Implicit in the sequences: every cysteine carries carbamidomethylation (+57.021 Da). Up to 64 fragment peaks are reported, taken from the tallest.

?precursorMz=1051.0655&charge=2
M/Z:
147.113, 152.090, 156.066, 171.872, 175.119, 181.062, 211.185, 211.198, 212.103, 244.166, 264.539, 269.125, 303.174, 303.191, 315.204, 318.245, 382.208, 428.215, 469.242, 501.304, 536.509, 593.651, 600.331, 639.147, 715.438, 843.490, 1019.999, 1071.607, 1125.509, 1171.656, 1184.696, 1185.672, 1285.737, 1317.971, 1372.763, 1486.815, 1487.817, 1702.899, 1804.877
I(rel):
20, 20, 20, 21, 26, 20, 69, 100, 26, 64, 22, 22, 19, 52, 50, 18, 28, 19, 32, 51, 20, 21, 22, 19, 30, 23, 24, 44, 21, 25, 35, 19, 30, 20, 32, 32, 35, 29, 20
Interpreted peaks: 147.113 -> y1; 212.103 -> b3-18; 244.166 -> y2; 269.125 -> b4-18; 315.204 -> y3; 382.208 -> b5-18; 469.242 -> b6-18; 501.304 -> y5; 715.438 -> y7; 843.490 -> y8; 1071.607 -> y10; 1184.696 -> y11; 1285.737 -> y12; 1372.763 -> y13; 1486.815 -> y14; 1487.817 -> y14 13C
Best candidate: GTAGLSQNSTLEVQTLSVAPK 99%
PTMs: none; Elemental formula: C89H153N25O33; Calculated mass: 2100.1063 Da; Share of listed intensity explained: 46%

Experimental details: The proteins had been digested by trypsin. Spectra were recorded on Q Exactive HF using HCD fragmentation.